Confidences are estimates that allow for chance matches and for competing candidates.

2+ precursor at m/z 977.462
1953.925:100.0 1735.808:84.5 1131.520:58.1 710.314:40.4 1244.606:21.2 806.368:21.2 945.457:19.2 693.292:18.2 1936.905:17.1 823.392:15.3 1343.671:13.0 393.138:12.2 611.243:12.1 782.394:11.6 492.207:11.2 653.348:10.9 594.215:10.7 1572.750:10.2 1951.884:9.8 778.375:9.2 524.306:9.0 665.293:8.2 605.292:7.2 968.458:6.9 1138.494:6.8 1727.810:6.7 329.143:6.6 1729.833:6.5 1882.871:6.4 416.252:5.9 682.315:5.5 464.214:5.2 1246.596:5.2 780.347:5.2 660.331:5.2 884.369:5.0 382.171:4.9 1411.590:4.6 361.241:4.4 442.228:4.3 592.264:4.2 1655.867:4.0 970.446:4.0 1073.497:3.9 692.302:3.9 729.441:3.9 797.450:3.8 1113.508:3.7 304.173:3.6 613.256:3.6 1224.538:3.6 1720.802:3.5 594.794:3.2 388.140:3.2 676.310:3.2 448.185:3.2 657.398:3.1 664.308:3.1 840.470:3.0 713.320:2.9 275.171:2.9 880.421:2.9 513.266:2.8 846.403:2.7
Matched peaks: {"329.14": "internal N[Deamidated]NV", "361.24": "y3", "382.17": "b3", "393.14": "internal YN[Deamidated]N", "442.23": "internal N[Deamidated]NVL", "492.21": "internal YN[Deamidated]NV", "524.31": "y4", "594.22": "b5-NH3", "611.24": "b5", "653.35": "y5", "682.32": "a6", "692.30": "b6-H2O", "693.29": "b6-NH3", "710.31": "b6", "778.38": "y13-NH3²⁺", "782.39": "y6", "806.37": "b7-NH3", "823.39": "b7", "880.42": "b8", "945.46": "y7", "968.46": "prec-H2O²⁺", "1113.51": "y9-H2O", "1131.52": "y9", "1244.61": "y10", "1343.67": "y11", "1572.75": "y13", "1735.81": "y14", "1882.87": "y15"}
Likeliest peptide: AFYN[Deamidated]NVLGEYEEYITK
Conf.: 0.65
Lower-ranked matches: AFYNN[Deamidated]VLGEYEEYITK - 0.30
Measured neutral mass: 1952.909 Da

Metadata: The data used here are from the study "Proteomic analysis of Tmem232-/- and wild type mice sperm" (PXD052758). The biological material was derived from Mus musculus. Proteins were proteolysed with trypsin. The experiment used timsTOF Pro as its mass spectrometer. Charge deconvolution was applied to those fragments whose charge was readable.